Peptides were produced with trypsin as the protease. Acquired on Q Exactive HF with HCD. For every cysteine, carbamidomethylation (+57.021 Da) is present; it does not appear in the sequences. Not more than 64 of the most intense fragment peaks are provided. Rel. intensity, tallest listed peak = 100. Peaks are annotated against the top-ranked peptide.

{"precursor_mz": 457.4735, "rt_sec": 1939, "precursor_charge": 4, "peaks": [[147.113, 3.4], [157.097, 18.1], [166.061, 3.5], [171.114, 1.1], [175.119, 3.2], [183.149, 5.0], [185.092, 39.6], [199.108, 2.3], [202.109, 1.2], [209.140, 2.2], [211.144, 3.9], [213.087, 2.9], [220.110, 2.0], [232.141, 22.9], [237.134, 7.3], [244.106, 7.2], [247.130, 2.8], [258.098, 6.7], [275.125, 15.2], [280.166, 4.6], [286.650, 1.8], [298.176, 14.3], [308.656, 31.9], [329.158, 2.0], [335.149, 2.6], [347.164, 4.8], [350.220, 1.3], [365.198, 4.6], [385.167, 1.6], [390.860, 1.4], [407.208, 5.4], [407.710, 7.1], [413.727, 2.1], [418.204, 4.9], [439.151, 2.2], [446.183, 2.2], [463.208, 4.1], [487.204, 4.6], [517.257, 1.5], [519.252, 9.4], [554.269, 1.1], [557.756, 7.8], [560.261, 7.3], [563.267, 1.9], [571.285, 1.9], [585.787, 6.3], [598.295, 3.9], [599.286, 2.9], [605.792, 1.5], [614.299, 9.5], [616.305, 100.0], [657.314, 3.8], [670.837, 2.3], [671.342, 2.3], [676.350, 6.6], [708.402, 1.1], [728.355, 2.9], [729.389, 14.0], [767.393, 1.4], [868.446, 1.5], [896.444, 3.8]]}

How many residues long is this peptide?
15 residues in total.

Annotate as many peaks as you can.
175.119: y1
335.149: y2
463.208: y3
560.261: y4
657.314: y5
329.158: y5++
557.756: y9++
614.299: y10++
670.837: y11++
728.355: y12++
275.125: b2
487.204: b4
244.106: b4++
585.787: b10++
390.860: b10+++
446.183: y3-NH3
385.167: y6-NH3++
247.130: a2
671.342: y11++ isotope

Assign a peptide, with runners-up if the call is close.
HHPDILGRDEPPQCR - 0.99

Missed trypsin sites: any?
It contains 1, located after R8.